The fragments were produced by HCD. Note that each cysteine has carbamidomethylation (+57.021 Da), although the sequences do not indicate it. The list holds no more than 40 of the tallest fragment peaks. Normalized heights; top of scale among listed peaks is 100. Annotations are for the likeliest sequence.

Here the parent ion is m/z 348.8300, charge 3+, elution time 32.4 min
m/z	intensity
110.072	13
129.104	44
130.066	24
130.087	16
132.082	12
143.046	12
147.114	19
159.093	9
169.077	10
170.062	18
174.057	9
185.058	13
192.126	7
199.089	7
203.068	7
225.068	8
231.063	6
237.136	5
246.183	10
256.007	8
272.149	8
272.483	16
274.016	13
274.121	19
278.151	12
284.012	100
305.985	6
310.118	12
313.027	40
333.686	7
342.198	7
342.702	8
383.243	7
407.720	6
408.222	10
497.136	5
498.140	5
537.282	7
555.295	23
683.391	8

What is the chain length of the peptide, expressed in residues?
Length: 9 residues.

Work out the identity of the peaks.
  129.104 y1-H2O
  555.295 y5
  147.114 y1
  130.087 y1-NH3
  110.072 imm. H
  278.151 y5²⁺
  310.118 int GDH
  246.183 y2
  272.149 y7³⁺
  683.391 y6
  383.243 y3
  333.686 y6-NH3²⁺
  342.198 y6²⁺
  192.126 y3²⁺
  537.282 y5-H2O
  203.068 a2
  231.063 b2
  407.720 y7²⁺

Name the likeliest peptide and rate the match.
DDMKGDHVK
Match confidence: 0.90
Other contenders: -